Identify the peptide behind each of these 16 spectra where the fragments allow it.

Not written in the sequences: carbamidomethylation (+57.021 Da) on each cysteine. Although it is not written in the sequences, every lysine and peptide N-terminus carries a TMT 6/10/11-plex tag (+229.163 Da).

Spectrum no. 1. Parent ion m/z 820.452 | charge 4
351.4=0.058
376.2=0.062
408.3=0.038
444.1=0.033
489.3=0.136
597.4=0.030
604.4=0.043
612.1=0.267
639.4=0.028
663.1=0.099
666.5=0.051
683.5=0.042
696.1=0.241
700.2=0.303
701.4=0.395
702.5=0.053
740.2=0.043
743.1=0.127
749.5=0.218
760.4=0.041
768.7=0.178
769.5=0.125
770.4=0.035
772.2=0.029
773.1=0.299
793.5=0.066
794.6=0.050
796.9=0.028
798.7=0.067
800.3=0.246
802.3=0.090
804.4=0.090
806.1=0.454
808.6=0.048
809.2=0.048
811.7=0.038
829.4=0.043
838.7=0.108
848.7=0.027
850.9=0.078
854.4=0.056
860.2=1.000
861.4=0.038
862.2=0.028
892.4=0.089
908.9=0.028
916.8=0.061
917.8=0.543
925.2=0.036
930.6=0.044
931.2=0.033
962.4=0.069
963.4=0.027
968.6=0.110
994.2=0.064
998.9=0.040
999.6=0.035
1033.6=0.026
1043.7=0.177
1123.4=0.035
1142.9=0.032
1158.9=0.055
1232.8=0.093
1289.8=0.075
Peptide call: DVGKNKSEVAAEAVCAM[Oxidation]NPDLK
P(correct): 0.99
Ion assignments: 376.2 is y1 | 444.1 is b2 | 489.3 is y2 | 604.4 is y3 | 663.1 is b13+++ | 696.1 is b14+++ | 700.2 is b7-H2O++ | 701.4 is y4 | 702.5 is y4 13C | 749.5 is b15+++ | 860.2 is b18+++ | 892.4 is b19+++ | 962.4 is y6 | 963.4 is y6 13C | 968.6 is b21+++ | 994.2 is b13++ | 1033.6 is y7 | 1043.7 is b14++ | 1232.8 is b17++ | 1289.8 is b18++

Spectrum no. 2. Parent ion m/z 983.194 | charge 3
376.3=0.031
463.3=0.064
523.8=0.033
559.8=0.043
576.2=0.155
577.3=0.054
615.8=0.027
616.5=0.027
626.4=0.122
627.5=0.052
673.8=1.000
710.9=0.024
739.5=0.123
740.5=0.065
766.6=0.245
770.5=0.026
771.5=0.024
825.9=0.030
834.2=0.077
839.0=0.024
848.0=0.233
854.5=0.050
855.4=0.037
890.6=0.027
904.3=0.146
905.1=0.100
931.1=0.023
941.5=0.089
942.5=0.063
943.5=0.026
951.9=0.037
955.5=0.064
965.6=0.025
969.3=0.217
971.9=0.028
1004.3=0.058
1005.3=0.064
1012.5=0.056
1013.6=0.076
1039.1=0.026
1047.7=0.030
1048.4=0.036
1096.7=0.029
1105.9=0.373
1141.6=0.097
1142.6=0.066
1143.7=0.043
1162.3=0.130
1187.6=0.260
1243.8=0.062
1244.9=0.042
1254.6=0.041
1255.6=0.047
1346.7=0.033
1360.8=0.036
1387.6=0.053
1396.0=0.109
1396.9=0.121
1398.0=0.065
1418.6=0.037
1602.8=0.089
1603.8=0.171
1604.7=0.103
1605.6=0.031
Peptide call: CADLKALDGQYIEASDIYSK
P(correct): 0.99
Ion assignments: 376.3 is y1 | 463.3 is y2 | 523.8 is b5++ | 576.2 is b3 | 577.3 is b3 13C | 626.4 is y3 | 627.5 is y3 13C | 673.8 is b8++ | 739.5 is y4 | 740.5 is y4 13C | 854.5 is y5 | 904.3 is b12++ | 941.5 is y6 | 1012.5 is y7 | 1047.7 is b15++ | 1141.6 is y8 | 1142.6 is y8 13C | 1254.6 is y9 | 1602.8 is y12

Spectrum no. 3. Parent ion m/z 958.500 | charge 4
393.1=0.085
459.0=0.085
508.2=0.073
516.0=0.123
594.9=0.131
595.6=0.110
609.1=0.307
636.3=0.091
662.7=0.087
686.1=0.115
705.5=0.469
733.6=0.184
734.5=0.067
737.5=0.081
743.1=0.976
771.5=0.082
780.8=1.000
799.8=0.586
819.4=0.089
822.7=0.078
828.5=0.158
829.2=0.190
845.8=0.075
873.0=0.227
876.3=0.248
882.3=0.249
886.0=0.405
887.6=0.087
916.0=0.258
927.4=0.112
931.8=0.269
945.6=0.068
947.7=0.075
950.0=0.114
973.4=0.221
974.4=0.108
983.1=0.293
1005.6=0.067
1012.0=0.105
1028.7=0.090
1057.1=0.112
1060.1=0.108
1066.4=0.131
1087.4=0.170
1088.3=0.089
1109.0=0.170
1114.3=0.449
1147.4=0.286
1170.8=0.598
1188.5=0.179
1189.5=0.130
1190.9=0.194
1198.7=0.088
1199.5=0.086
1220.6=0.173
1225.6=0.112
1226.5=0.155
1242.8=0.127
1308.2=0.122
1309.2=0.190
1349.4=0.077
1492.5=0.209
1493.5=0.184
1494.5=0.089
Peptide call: SLKENWPQKVSAGLIGSCTNSSYQDMSR
P(correct): 0.99
Ion assignments: 393.1 is y3 | 459.0 is b4++ | 508.2 is y4 | 516.0 is b5++ | 594.9 is y10++ | 609.1 is b6++ | 636.3 is y5 | 743.1 is b14+++ | 780.8 is b15+++ | 799.8 is b16+++ | 973.4 is y8 | 974.4 is y8 13C | 1028.7 is b12++ | 1057.1 is b13++ | 1087.4 is y9 | 1088.3 is y9 13C | 1188.5 is y10 | 1189.5 is y10 13C | 1190.9 is b26+++ | 1198.7 is b16++ or b6-H2O | 1308.2 is y22++ | 1492.5 is y13 | 1493.5 is y13 13C

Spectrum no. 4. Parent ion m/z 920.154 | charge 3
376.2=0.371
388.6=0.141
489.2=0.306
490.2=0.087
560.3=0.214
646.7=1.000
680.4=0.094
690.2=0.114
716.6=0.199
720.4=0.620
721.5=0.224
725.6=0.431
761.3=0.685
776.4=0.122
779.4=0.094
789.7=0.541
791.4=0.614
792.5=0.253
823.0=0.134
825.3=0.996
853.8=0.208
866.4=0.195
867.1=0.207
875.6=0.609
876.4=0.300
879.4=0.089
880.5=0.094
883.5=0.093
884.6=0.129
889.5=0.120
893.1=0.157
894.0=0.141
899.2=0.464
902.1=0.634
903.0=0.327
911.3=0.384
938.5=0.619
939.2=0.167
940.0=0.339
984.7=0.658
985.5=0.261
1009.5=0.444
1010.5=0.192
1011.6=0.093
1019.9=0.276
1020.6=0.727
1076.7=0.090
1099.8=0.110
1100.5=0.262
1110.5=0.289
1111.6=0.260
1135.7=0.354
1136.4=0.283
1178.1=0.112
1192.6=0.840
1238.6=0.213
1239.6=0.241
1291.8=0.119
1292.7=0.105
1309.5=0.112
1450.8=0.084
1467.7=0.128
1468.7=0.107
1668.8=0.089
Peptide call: TRSSDSLVTDSAAGATAFACALK
P(correct): 0.99
Ion assignments: 376.2 is y1 | 388.6 is b5++ | 489.2 is y2 | 490.2 is y2 13C | 560.3 is y3 | 720.4 is y4 | 721.5 is y4 13C | 725.6 is b12++ | 761.3 is b13++ | 776.4 is b5 | 789.7 is b14++ | 791.4 is y5 | 792.5 is y5 13C | 825.3 is b15++ | 866.4 is b16-H2O++ | 875.6 is b16++ | 902.1 is b17-H2O++ | 911.3 is b17++ | 938.5 is y6 | 984.7 is b18++ | 1009.5 is y7 | 1010.5 is y7 13C | 1019.9 is b19++ | 1100.5 is b20++ | 1110.5 is y8 | 1135.7 is b21++ | 1136.4 is y21++ | 1192.6 is b22++ | 1238.6 is y10 | 1467.7 is y13 | 1468.7 is y13 13C

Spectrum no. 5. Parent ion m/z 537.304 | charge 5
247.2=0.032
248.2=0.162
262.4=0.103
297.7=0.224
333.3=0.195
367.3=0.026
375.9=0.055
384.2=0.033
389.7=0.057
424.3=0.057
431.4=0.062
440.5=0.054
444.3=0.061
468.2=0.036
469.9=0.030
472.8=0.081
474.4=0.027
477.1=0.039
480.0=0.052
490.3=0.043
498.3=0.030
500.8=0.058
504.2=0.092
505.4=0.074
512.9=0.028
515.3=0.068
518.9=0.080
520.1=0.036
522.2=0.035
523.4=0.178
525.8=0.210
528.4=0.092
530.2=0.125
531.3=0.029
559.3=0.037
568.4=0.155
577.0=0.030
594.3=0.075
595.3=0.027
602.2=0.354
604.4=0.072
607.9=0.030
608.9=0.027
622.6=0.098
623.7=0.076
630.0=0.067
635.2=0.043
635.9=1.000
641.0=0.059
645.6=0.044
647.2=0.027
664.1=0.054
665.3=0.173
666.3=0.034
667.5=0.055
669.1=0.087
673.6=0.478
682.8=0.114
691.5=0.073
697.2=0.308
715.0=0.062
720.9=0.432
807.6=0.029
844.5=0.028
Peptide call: HGVAAITTTKGNEHCFVILR
P(correct): 0.99
Ion assignments: 262.4 is b3++ | 297.7 is b4++ | 333.3 is b5++ | 367.3 is b1 | 424.3 is b2 | 472.8 is y7++ | 523.4 is b3 | 568.4 is y12+++ | 602.2 is y13+++ | 622.6 is y10++ | 635.9 is y14+++ | 665.3 is b5 | 666.3 is b5 13C | 673.6 is y15+++ | 697.2 is y16+++ | 720.9 is y17+++

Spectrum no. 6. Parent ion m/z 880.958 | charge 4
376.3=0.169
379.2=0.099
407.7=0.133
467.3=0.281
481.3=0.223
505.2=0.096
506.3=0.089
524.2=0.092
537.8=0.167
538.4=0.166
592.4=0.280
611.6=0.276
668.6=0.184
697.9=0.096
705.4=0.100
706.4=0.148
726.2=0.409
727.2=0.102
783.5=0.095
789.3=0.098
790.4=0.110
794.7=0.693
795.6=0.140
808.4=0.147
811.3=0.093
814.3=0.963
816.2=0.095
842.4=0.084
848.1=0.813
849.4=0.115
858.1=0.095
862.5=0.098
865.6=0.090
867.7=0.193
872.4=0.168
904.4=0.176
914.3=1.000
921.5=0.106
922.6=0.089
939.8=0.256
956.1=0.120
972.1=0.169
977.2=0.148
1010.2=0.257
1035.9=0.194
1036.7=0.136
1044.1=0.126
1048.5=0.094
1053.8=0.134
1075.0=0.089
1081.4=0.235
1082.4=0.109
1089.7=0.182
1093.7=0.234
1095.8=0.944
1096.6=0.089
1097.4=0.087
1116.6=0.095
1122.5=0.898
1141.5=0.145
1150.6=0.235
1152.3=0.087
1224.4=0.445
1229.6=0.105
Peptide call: KVAGFLFNDEDMMIRVDCSELSEK
P(correct): 0.99
Ion assignments: 376.3 is y1 | 379.2 is b3++ | 407.7 is b4++ | 481.3 is b5++ | 505.2 is y2 | 537.8 is b6++ | 592.4 is y3 | 611.6 is b7++ | 668.6 is b8++ or b2-H2O | 705.4 is y4 | 726.2 is b9++ | 790.4 is b10++ | 814.3 is b17+++ or b4 | 848.1 is b11++ or y12++ | 904.4 is y6-NH3 or b12-H2O++ | 914.3 is y13++ | 921.5 is y6 | 1035.9 is y15++ or b14++ | 1081.4 is y7 | 1082.4 is y7 13C | 1093.7 is y16++ | 1150.6 is y17++ | 1224.4 is y18++

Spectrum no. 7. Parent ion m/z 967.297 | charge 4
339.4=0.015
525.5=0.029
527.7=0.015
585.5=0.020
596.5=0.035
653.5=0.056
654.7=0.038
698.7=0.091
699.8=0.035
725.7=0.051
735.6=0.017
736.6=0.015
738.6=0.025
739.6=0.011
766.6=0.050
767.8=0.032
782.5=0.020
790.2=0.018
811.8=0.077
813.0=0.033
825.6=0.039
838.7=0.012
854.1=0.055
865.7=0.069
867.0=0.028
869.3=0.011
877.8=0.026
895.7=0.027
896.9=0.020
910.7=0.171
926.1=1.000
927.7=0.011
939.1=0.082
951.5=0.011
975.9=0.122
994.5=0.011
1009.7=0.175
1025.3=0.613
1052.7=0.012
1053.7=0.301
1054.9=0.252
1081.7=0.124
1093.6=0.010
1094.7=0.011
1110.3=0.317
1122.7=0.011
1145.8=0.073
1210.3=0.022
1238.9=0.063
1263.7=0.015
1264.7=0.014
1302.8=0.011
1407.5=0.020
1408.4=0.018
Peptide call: no peptide assigned

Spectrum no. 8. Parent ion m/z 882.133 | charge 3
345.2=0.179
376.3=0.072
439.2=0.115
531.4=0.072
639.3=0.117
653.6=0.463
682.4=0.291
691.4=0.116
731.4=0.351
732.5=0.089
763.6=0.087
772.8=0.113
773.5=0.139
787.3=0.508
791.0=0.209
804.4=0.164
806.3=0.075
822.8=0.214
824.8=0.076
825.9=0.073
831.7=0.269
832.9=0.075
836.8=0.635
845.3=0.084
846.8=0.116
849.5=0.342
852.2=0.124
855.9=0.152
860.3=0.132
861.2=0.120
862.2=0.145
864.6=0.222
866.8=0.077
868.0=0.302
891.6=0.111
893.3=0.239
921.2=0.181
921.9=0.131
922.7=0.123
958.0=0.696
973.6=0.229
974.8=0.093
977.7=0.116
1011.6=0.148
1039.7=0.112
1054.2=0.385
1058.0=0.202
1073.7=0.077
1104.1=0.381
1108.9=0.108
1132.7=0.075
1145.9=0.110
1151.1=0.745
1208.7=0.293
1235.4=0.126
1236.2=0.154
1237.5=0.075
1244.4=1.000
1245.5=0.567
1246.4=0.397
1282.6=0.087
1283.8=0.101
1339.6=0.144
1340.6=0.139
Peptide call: DWCLSGKGPLVLEYETYR
P(correct): 0.99
Ion assignments: 345.2 is b1 | 439.2 is y3 | 531.4 is b2 | 653.6 is b7++ | 691.4 is b3 | 731.4 is y5 | 732.5 is y5 13C | 787.3 is b10++ | 804.4 is b4 | 836.8 is b11++ | 860.3 is y6 | 891.6 is b5 | 893.3 is b12++ | 921.2 is y14++ | 958.0 is b13++ | 973.6 is y7 | 974.8 is y7 13C | 977.7 is y15++ | 1058.0 is y16++ | 1151.1 is y17++ | 1282.6 is y10 | 1339.6 is y11 | 1340.6 is y11 13C

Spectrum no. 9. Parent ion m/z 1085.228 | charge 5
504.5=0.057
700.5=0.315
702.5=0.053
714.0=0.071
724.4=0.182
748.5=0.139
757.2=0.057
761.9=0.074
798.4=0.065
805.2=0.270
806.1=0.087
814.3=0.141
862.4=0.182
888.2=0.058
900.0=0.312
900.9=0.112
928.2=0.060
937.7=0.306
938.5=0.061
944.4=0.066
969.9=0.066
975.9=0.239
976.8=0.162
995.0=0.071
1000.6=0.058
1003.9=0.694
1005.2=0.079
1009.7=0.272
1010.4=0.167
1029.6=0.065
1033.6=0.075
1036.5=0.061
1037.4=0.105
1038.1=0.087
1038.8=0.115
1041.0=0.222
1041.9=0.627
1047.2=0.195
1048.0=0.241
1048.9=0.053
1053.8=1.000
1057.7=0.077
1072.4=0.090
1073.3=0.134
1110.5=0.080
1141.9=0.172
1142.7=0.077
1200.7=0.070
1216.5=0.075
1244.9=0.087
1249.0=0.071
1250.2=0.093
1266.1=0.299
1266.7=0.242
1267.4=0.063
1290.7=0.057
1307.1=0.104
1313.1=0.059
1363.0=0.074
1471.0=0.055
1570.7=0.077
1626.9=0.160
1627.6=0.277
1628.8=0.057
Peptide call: no confident match

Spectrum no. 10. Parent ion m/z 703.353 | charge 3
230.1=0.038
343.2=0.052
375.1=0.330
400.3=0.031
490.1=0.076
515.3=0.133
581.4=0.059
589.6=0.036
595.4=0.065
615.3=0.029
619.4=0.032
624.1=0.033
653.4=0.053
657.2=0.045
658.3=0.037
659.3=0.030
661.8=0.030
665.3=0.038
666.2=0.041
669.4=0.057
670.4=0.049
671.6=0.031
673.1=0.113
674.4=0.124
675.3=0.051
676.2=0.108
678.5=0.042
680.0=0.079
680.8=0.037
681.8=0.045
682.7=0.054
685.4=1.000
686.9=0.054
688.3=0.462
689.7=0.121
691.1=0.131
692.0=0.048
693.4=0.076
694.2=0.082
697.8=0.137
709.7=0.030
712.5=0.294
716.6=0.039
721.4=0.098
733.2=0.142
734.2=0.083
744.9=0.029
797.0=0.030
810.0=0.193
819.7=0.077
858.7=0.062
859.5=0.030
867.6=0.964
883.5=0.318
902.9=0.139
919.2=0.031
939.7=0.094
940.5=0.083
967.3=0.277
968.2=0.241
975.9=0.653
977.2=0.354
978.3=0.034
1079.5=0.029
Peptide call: LGAKSNCGEGGEDAER
P(correct): 0.99
Ion assignments: 343.2 is b1 | 375.1 is y3 | 400.3 is b2 | 490.1 is y4 | 515.3 is b6++ | 619.4 is y5 | 676.2 is y6 | 688.3 is b9++ | 733.2 is y7 | 734.2 is y7 13C | 810.0 is b12++ | 867.6 is b13++ | 883.5 is y15++ | 902.9 is b14++ | 919.2 is y9 | 967.3 is b15++

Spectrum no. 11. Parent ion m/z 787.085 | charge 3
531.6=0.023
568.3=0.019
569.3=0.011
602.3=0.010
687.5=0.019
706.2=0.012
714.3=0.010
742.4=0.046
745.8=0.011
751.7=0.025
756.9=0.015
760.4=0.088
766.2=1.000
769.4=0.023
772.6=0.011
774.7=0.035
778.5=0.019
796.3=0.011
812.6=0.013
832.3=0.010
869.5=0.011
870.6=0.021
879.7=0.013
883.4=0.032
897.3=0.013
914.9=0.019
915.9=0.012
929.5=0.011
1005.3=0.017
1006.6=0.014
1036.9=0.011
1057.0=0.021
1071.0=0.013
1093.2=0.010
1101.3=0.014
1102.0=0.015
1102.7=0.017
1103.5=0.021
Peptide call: no reliable match

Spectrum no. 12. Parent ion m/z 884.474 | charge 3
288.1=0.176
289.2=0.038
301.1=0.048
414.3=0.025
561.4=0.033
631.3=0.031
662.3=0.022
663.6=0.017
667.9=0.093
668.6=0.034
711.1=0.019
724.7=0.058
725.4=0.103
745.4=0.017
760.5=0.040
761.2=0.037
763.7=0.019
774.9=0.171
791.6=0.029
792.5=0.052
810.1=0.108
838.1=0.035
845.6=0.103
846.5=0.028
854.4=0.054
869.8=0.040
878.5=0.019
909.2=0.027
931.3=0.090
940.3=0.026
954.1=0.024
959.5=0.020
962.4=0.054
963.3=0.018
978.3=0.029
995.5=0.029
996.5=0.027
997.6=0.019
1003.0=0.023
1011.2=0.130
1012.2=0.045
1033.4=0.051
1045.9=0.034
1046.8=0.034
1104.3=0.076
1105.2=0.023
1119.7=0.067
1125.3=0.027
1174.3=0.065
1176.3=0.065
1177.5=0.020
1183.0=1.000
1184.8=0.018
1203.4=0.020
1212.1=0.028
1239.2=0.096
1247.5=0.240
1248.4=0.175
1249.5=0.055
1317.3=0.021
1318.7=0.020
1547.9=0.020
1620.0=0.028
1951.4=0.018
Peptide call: AIFTESVKNVAAGCNPMDLR
P(correct): 0.99
Ion assignments: 288.1 is y2 | 301.1 is b1 | 414.3 is b2 | 631.3 is y5 | 662.3 is b4 | 667.9 is b8++ | 725.4 is b9++ | 774.9 is b10++ | 810.1 is b11++ | 845.6 is b12++ | 931.3 is y15++ | 954.1 is b14++ | 962.4 is y8 | 963.3 is y8 13C | 995.5 is y16++ | 1011.2 is b15++ | 1033.4 is y9 | 1045.9 is y17++ | 1104.3 is y10 | 1105.2 is y10 13C | 1119.7 is y18++ | 1125.3 is b17++ | 1176.3 is y19++ | 1183.0 is b18++ | 1203.4 is y11 | 1239.2 is b19++ | 1547.9 is b10

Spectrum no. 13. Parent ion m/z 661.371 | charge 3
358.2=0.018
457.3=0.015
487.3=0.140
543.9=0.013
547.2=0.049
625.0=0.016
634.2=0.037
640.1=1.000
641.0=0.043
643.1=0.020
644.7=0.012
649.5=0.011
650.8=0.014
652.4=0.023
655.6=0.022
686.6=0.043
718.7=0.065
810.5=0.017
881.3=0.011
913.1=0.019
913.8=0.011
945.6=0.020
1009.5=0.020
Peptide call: unknown

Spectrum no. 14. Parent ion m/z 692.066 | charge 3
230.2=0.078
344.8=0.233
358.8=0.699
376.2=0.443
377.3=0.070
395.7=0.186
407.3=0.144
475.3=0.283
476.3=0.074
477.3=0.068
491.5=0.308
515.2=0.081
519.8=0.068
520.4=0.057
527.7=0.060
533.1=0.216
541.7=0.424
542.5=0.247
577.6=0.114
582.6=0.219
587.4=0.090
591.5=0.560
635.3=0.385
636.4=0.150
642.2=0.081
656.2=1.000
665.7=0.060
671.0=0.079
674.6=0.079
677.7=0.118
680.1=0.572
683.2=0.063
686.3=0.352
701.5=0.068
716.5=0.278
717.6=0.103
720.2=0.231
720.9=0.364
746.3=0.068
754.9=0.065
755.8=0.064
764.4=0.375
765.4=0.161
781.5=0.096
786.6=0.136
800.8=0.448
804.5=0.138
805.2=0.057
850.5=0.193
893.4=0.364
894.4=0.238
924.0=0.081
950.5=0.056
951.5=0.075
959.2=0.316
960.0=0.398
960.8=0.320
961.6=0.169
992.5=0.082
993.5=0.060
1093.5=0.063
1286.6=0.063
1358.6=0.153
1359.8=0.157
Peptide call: KEPPATVEECVK
P(correct): 0.99
Ion assignments: 358.8 is b2++ | 376.2 is y1 | 377.3 is y1 13C | 407.3 is b3++ | 475.3 is y2 | 476.3 is y2 13C | 491.5 is b5++ | 541.7 is b6++ | 582.6 is b7-H2O++ or y8++ | 587.4 is b1 | 591.5 is b7++ | 635.3 is y3 | 636.4 is y3 13C | 656.2 is b8++ | 671.0 is y10-H2O++ | 680.1 is y10++ | 686.3 is p-H2O+++ | 716.5 is b2 | 717.6 is b2 13C | 720.9 is b9++ | 746.3 is y4-H2O | 764.4 is y4 | 765.4 is y4 13C | 800.8 is b10++ | 850.5 is b11++ | 893.4 is y5 | 894.4 is y5 13C | 992.5 is y6 | 993.5 is y6 13C | 1093.5 is y7 | 1358.6 is y10 | 1359.8 is y10 13C

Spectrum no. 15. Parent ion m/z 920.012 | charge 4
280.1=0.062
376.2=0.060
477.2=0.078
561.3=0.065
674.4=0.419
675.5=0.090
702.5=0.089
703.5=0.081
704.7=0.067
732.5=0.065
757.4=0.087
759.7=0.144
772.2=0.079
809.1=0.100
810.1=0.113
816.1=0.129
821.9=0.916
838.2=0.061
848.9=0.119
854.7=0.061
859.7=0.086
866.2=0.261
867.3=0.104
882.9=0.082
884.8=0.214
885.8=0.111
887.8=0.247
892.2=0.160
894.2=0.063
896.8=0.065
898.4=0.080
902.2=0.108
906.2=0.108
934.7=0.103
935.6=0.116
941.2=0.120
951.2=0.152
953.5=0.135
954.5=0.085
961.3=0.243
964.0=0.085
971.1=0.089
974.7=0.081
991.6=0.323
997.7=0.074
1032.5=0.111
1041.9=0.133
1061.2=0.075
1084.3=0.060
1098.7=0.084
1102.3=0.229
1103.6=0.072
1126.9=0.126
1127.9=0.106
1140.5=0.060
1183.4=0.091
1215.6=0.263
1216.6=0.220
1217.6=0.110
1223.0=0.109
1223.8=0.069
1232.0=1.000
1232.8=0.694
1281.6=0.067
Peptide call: GNCLPISMIPIGTIIHNVGITPVGPGKFCR
P(correct): 0.99
Ion assignments: 561.3 is b3 | 674.4 is b4 | 675.5 is b4 13C | 732.5 is y18+++ | 759.7 is y12++ | 809.1 is y13++ | 821.9 is y21+++ | 934.7 is y15++ | 953.5 is b7-H2O | 954.5 is b7-H2O 13C | 1032.5 is y7-H2O | 1126.9 is y19++ | 1183.4 is y20++ | 1215.6 is b9 | 1216.6 is b9 13C | 1232.0 is y21++

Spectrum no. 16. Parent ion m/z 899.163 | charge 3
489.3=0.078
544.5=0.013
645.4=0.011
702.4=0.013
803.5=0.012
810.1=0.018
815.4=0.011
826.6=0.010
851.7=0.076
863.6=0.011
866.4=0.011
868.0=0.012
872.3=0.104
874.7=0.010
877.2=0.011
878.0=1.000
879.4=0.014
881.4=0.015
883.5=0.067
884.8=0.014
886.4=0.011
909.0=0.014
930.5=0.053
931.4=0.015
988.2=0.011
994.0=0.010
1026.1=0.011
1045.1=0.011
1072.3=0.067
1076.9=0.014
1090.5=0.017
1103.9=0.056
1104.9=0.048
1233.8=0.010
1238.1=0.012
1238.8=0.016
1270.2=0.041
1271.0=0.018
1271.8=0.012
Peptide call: unidentified

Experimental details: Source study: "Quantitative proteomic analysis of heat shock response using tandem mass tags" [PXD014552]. Sample from Saccharomyces cerevisiae. Expect fragment mass errors of up to 0.5 m/z.